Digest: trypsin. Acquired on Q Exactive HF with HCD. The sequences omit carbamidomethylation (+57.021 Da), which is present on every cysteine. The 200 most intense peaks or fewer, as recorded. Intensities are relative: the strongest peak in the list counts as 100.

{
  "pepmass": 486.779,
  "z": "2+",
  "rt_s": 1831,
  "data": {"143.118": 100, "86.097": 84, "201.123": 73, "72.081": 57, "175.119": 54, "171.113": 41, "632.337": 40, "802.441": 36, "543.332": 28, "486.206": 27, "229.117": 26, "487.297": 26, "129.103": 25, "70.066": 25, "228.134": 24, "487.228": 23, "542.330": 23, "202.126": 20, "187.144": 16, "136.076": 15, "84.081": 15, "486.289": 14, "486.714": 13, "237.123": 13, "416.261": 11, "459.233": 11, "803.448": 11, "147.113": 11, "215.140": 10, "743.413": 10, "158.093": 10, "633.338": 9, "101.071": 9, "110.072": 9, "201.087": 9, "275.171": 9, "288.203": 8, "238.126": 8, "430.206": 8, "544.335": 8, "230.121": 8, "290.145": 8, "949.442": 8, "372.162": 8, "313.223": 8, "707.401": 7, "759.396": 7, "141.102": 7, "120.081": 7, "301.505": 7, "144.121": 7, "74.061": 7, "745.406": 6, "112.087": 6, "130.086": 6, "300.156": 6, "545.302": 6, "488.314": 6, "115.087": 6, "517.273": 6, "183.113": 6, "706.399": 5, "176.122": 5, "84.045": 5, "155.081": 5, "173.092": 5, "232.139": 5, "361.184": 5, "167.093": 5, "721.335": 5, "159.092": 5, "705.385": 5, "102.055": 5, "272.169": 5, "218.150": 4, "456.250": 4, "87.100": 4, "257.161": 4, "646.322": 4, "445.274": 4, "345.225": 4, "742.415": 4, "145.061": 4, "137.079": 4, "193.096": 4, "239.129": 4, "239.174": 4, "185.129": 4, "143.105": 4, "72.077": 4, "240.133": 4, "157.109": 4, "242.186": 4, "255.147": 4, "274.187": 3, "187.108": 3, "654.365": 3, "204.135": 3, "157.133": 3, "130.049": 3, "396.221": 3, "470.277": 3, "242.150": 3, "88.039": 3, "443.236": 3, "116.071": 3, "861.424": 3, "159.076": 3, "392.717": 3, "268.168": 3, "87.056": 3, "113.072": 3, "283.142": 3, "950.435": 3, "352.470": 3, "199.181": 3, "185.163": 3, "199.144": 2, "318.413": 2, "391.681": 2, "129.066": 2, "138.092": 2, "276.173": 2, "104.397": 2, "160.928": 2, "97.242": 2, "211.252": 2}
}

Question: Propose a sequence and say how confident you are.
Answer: AVGLSEAAVR
Certainty: confident

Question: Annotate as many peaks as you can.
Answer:
| m/z | ion |
|---|---|
| 175.119 | y1 +R |
| 274.187 | y2 +V |
| 345.225 | y3 +A |
| 416.261 | y4 +A |
| 545.302 | y5 +E |
| 632.337 | y6 +S |
| 802.441 | y8 +GL |
| 171.113 | b2 +AV |
| 228.134 | b3 +G |
| 157.109 | y1-H2O |
| 158.093 | y1-NH3 |
| 257.161 | y2-NH3 |
| 392.717 | y8-H2O^2 |
| 143.118 | a2 |
| 173.092 | int(EA-CO) |
| 183.113 | int(LS-H2O) |
| 201.087 | int(EA) |
| 201.123 | int(LS) |
| 242.150 | int(AAV) |
| 72.081 | V immonium |
| 84.045 | E-H2O immonium |
| 86.097 | L/I immonium |
| 102.055 | E immonium |
| 112.087 | R-NH3 immonium |
| 87.100 | L/I immonium iso1 |
| 144.121 | a2 iso1 |
| 176.122 | y1 iso1 |
| 202.126 | int(LS) iso1 |
| 633.338 | y6 iso1 |
| 803.448 | y8 iso1 |

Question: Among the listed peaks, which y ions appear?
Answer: y1, y2, y3, y4, y5, y6 and y8.

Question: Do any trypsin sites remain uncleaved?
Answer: No, none.

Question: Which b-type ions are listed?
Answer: b2 and b3.